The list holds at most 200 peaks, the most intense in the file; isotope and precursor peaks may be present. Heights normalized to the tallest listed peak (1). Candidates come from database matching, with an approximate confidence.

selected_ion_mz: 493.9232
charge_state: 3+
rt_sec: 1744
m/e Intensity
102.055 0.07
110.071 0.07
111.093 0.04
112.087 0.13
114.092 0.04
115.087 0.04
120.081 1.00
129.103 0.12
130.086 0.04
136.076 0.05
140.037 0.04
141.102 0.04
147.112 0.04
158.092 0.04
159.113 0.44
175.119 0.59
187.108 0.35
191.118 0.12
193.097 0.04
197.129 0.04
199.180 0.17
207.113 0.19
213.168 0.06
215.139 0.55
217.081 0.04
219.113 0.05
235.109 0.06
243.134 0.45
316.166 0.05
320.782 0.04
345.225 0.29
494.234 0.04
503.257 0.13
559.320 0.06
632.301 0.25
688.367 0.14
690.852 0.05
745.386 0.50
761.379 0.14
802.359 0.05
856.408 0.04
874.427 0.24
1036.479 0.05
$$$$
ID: VSFASESGRVDAVR 90%
Chemical formula: C62H102N20O22 | Theoretical neutral mass: 1478.7478 Da | Error: +0.0 ppm | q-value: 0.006 | Measured neutral mass: 1478.748 Da
Explained peaks:
  102.055 E immonium
  112.087 R-NH3 immonium
  120.081 F immonium
  158.092 y1-NH3
  159.113 a2
  175.119 y1
  187.108 b2
  191.118 FA-CO internal
  207.113 SF-CO internal
  217.081 SE internal
  219.113 FA internal
  235.109 SF internal
  316.166 b3-H2O
  345.225 y3
  559.320 y5
  690.852 y13(2+)

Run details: In terms of species, the sample is from Microbacterium sp. Sample details: strain: HG3. Digestion was done with trypsin. What were the spectra measured on? Q Exactive HF.